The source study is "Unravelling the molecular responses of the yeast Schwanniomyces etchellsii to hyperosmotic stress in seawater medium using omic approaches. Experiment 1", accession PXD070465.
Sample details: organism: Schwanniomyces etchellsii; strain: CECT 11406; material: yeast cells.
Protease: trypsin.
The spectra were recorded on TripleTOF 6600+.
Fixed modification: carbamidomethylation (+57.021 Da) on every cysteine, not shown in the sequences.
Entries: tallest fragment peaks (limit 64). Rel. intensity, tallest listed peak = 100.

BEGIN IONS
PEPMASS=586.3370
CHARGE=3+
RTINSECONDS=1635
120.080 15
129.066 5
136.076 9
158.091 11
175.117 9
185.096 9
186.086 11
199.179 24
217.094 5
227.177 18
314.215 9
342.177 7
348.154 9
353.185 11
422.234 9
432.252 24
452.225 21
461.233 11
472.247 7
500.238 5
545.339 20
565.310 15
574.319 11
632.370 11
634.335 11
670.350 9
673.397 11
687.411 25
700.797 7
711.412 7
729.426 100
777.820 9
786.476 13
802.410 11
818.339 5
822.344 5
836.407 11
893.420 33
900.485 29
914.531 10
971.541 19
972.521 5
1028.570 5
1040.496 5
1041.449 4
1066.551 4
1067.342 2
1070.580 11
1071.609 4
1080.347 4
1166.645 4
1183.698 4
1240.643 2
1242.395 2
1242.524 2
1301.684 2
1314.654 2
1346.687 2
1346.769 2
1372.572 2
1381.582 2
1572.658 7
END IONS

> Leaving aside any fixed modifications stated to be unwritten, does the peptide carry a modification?
No modification to report.

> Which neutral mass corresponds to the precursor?
Computed: 1755.989 Da. Method: (m/z − 1.00728) × 3.

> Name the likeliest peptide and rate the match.
#1 LISPYIVAGNPSLASVR [99%]

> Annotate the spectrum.
internal AG (129.066), immonium Y (136.076), y1-NH3 (158.091), y1 (175.117), a2 (199.179), b2 (227.177), internal VAGN (342.177), internal SPY (348.154), y8++ (422.234), y4 (432.252), y5 (545.339), b5 (574.319), y6 (632.370), b6 (687.411), y7-H2O (711.412), y7 (729.426), b7 (786.476), y9 (900.485), b9 (914.531), y10 (971.541), b10 (1028.570), y11 (1070.580), y12-NH3 (1166.645), y12 (1183.698), y13 (1346.769)

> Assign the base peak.
That's y7 at m/z 729.426, in other words the last 7 residues (PSLASVR), charge 1+.

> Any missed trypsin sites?
None present.

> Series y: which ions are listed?
y1, y4, y5, y6, y7, y8, y9, y10, y11, y12 and y13.